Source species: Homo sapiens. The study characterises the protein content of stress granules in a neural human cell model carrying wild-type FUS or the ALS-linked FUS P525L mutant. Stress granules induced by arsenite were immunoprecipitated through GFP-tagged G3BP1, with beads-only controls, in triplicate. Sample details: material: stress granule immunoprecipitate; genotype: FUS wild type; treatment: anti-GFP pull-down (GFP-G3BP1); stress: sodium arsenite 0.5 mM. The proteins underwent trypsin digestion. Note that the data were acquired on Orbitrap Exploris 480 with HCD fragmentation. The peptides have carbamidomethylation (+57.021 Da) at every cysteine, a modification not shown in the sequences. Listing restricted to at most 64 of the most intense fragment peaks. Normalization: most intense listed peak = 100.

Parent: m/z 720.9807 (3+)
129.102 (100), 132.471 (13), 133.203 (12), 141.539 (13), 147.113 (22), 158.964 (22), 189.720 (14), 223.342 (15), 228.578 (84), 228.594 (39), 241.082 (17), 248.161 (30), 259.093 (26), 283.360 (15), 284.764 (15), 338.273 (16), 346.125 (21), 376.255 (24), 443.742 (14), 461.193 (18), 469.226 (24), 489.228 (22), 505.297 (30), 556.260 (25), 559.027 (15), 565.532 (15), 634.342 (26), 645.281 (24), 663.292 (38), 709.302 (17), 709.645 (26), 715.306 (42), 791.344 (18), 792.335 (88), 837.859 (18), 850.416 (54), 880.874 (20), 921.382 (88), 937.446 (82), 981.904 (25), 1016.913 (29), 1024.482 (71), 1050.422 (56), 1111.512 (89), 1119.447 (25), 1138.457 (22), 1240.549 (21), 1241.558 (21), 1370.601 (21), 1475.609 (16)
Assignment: KADSSSSEEESSSSEEEKTK [99%]
Mods: none
Monoisotopic mass: 2159.9190 Da
Species: Homo sapiens
Explained peaks:
129.102 100 y1-H2O
132.471 13 n/a
133.203 12 n/a
141.539 13 n/a
147.113 22 y1
158.964 22 n/a
189.720 14 n/a
223.342 15 n/a
228.578 84 n/a
228.594 39 n/a
241.082 17 internal EE-H2O
248.161 30 y2
259.093 26 internal EE
283.360 15 n/a
284.764 15 n/a
338.273 16 n/a
346.125 21 internal SEE
376.255 24 y3
443.742 14 n/a
461.193 18 b9²⁺
469.226 24 y8²⁺
489.228 22 b5
505.297 30 y4
556.260 25 y10²⁺
559.027 15 n/a
565.532 15 n/a
634.342 26 y5
645.281 24 b7-H2O
663.292 38 b7
709.302 17 n/a
709.645 26 n/a
715.306 42 prec-NH3³⁺
791.344 18 n/a
792.335 88 b8
837.859 18 n/a
850.416 54 y7
880.874 20 n/a
921.382 88 b9
937.446 82 y8
981.904 25 n/a
1016.913 29 y19²⁺
1024.482 71 y9
1050.422 56 b10
1111.512 89 y10
1119.447 25 b11-H2O
1138.457 22 n/a
1240.549 21 y11
1241.558 21 y11 iso1
1370.601 21 n/a
1475.609 16 n/a